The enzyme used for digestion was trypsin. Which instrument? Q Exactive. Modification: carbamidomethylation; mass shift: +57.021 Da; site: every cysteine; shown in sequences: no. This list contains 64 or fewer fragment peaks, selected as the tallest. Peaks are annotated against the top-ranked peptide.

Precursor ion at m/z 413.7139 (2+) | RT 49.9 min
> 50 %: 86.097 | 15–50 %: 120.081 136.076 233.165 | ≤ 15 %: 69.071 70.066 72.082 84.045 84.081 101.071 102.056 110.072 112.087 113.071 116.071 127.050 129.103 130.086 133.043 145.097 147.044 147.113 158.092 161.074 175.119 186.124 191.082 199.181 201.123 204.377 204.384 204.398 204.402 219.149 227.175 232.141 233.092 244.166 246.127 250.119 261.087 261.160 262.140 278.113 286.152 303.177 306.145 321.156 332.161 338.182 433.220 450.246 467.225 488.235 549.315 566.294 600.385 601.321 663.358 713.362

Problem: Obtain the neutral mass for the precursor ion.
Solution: 825.413 Da, calculated as (m/z − 1.00728) × 2.

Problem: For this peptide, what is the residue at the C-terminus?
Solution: Residue: arginine (R).

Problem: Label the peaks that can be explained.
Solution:
175.119: y1 +R
232.141: y2 +G
303.177: y3 +A
450.246: y4 +F
549.315: y5 +V
663.358: y6 +N
278.113: b2 +YN
158.092: y1-NH3
286.152: y3-NH3
433.220: y4-NH3
261.087: b2-NH3
250.119: a2
72.082: imm. V
112.087: imm. R-NH3
120.081: imm. F
136.076: imm. Y

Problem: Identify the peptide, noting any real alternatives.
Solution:
1. YNVFAGR	0.99

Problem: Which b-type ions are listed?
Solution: b2.

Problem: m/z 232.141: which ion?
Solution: The peak at m/z 232.141 belongs to y2, i.e. the last 2 residues (GR), charge 1+.

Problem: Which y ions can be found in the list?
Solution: y1, y2, y3, y4, y5 and y6.

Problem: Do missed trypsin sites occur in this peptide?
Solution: Missed sites: 0.